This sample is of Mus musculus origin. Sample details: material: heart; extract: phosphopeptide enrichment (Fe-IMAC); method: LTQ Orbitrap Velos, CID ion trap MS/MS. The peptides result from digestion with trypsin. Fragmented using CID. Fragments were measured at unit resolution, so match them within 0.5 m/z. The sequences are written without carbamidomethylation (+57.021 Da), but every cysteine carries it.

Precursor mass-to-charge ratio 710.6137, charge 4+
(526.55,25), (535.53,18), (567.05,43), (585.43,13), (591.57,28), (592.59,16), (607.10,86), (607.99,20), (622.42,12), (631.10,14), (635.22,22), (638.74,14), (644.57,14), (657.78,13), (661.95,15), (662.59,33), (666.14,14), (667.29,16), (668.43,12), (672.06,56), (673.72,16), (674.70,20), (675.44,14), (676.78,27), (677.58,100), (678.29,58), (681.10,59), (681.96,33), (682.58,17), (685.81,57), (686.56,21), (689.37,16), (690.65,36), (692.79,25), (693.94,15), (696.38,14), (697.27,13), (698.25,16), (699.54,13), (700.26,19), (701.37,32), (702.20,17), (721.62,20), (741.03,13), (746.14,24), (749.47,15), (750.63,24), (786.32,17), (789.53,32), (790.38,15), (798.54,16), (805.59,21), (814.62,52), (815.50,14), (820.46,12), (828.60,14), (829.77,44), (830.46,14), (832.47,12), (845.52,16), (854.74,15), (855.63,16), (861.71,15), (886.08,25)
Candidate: RLQES[Phospho]PSLSALSETQPPSPARPSVPK
Chance of being right: 0.40
Close rivals: RLQESPSLS[Phospho]ALSETQPPSPARPSVPK, probability 0.20; RLQESPS[Phospho]LSALSETQPPSPARPSVPK, probability 0.10; something unlisted, probability 0.30
Fragment assignments for the first candidate:
- 746.14: y14^2
- 789.53: y15^2